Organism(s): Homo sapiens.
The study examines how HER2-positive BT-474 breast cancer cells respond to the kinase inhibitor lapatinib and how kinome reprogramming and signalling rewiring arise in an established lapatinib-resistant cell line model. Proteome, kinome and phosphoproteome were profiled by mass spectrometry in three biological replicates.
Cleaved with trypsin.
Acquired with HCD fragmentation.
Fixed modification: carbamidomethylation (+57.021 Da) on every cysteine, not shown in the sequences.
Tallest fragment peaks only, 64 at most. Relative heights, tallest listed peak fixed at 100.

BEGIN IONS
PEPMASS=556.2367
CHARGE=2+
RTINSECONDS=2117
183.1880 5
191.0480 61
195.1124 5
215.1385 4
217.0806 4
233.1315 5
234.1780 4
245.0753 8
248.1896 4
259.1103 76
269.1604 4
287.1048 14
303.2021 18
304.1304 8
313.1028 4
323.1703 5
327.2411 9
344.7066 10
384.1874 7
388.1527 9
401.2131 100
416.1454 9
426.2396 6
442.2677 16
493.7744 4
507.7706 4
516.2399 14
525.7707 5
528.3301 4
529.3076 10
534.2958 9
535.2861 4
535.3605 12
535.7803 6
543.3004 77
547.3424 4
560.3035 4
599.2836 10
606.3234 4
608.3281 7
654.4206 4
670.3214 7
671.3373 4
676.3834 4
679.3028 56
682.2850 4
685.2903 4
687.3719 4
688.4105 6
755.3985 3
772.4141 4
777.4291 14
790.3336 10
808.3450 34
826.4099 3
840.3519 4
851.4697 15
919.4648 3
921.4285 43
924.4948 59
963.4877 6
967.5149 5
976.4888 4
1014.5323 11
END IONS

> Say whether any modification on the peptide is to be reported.
Yes. Modification entry: carbamylation on the N-terminus and oxidation on M1.

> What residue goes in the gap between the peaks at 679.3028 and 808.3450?
The interval measures 129.0422 and matches glutamate (E), residue mass 129.0426.

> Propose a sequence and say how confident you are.
[Carbamyl]-M[Oxidation]IEYDPER, probability 99%

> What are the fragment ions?
401.2131 [y3]; 516.2399 [y4]; 679.3028 [y5]; 808.3450 [y6]; 921.4285 [y7]; 191.0480 [b1]; 304.1304 [b2]; 384.1874 [y3-NH3]; 790.3336 [y6-H2O]

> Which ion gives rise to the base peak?
You are looking at y3 at m/z 401.2131, which corresponds to the last 3 residues (PER), charge 1+.